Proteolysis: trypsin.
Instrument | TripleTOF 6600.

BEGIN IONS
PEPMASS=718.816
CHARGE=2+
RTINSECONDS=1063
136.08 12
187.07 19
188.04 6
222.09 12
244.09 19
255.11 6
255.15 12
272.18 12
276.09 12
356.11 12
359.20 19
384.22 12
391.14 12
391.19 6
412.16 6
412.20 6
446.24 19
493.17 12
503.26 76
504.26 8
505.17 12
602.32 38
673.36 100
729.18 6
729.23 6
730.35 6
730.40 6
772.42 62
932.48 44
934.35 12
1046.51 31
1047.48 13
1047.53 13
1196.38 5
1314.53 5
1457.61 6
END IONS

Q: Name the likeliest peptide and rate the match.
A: DAGM(ox)NC(cam)VAVGSSPR - confident

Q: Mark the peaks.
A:
y3 359.20
y4 446.24
y5 503.26
y6 602.32
y7 673.36
y8 772.42
y9 932.48
y10 1046.51
b2 187.07
b3 244.09
b5 505.17

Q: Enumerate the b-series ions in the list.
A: b2, b3 and b5.

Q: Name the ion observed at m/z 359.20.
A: The ion y3 gives the peak at m/z 359.20; it corresponds to the last 3 residues (SPR), charge 1+.